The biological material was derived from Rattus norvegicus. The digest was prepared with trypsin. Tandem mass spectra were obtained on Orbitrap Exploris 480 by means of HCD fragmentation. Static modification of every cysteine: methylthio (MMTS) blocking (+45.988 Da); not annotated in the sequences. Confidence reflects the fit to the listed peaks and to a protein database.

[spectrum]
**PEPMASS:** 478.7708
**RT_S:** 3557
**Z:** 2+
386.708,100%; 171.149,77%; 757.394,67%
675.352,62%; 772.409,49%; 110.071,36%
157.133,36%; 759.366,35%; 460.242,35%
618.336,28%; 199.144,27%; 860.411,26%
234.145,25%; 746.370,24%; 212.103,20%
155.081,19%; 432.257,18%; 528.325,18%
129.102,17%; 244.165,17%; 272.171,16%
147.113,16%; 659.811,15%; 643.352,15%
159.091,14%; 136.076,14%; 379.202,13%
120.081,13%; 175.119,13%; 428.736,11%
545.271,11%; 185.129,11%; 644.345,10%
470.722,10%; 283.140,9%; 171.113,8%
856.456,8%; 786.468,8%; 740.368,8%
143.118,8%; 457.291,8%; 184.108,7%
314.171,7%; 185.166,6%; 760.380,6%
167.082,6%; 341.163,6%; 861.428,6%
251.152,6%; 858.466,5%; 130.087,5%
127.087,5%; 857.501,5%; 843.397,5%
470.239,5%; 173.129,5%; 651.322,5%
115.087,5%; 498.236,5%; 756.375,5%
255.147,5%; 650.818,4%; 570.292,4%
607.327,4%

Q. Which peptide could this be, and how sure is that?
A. {"ALPGWSVAR": 0.99}

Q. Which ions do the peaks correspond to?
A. 157.13 a2, 159.09 immonium W, 175.12 y1, 185.13 b2, 341.16 int PGW, 386.71 y7++, 432.26 y4, 618.34 y5, 675.35 y6, 772.41 y7

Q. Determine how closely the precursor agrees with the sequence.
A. +3.2 ppm, based on a calculated m/z of 478.7693.

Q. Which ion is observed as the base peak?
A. The peak at m/z 386.708 is the ion y7++, which here means the last 7 residues (PGWSVAR), charge 2+.